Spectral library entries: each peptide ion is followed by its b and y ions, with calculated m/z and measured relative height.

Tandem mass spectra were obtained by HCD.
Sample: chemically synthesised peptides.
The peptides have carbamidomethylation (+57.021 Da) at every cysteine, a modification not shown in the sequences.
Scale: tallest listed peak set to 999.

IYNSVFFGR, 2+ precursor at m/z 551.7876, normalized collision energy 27
175.119	17	y1
232.140	38	y2
277.155	263	b2
313.176	3	y5++
379.209	71	y3
391.198	69	b3
413.714	7	y7++
478.230	36	b4
495.246	26	y8++
526.277	406	y4
577.298	12	b5
625.346	173	y5
712.378	294	y6
826.421	999	y7
989.484	266	y8

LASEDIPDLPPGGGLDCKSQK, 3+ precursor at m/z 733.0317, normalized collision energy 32
147.113	81	y1
185.128	136	b2
272.160	54	b3
275.171	14	y2
362.203	39	y3
401.203	13	b4
516.230	156	b5
573.782	130	y11++
622.309	999	y12++
629.314	46	b6
650.329	76	y5
678.851	92	y13++
736.364	19	y14++
765.356	38	y6
784.891	333	y15++
935.461	24	y8
954.478	21	b9
963.467	20	y18++
992.483	40	y9
1006.983	20	y19++
1049.504	78	y10
1146.557	284	y11
1243.610	271	y12
1568.774	18	y15

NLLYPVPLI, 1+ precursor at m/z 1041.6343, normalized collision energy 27
228.134	266	b2
245.186	26	y2
341.218	759	b3
342.239	999	y3
441.307	19	y4
504.282	155	b4
538.360	255	y5
601.334	50	b5
700.403	34	b6

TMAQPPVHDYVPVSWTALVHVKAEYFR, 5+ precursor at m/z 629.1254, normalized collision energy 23
175.119	114	y1
233.095	503	b2
304.133	142	b3
421.240	59	y10+++
432.191	168	b4
478.602	127	y12+++
485.251	45	y3
525.280	160	y8++
540.628	159	y13+++
569.639	210	y14+++
570.761	75	b10++
574.814	150	y9++
620.295	875	b11++
631.356	423	y10++
635.012	603	y16+++
666.875	735	y11++
668.821	109	b12++
717.399	999	y12++
725.365	132	b7
806.418	127	y20+++
810.438	374	y13++
813.425	214	y6
853.954	623	y14++
886.456	123	b24+++
904.143	501	y23+++
952.015	203	y16++
1239.583	148	b11

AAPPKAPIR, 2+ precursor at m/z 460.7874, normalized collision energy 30
143.081	19	b2
175.119	19	y1
240.134	10	b3
288.203	4	y2
292.698	11	y5++
337.187	1	b4
341.224	154	y6++
385.256	14	y3
389.750	999	y7++
425.269	21	y8++
456.293	35	y4
584.388	38	y5
681.441	205	y6
778.493	66	y7
849.531	1	y8

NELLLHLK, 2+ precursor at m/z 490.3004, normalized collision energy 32
147.113	156	y1
244.093	871	b2
260.197	241	y2
312.216	38	y5++
357.177	431	b3
360.706	6	b6++
368.758	45	y6++
397.256	560	y3
433.279	20	y7++
470.261	69	b4
510.340	625	y4
583.345	18	b5
623.424	904	y5
720.404	51	b6
736.508	999	y6
833.488	22	b7
865.551	125	y7

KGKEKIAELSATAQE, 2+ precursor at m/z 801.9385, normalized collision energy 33
148.060	116	y1
186.124	95	b2
276.119	977	y2
314.219	152	b3
347.156	264	y3
442.764	73	b8++
443.261	167	b4
448.204	150	y4
499.306	172	b9++
519.241	84	y5
542.822	192	b10++
571.356	290	b5
578.340	583	b11++
606.273	71	y6
628.864	816	b12++
664.383	999	b13++
684.440	448	b6
728.412	724	b14++
755.477	353	b7
884.520	459	b8
919.437	36	y9
997.604	647	b9
1084.636	368	b10
1155.673	627	b11
1160.616	35	y11
1256.721	438	b12
1327.758	713	b13
1474.775	44	y14

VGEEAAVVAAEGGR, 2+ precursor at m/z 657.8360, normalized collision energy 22
157.097	47	b2
175.119	14	y1
232.140	24	y2
286.140	119	b3
289.162	130	y3
415.182	170	b4
418.204	148	y4
486.219	213	b5
489.242	327	y5
515.270	10	y11++
557.257	423	b6
560.279	659	y6
579.791	58	y12++
608.302	24	y13++
656.325	531	b7
659.347	999	y7
755.393	258	b8
758.416	588	y8
826.430	171	b9
829.453	522	y9
897.468	71	b10
900.490	259	y10
1026.510	47	b11
1029.532	120	y11
1083.532	11	b12
1140.553	5	b13
1158.575	15	y12
1215.596	43	y13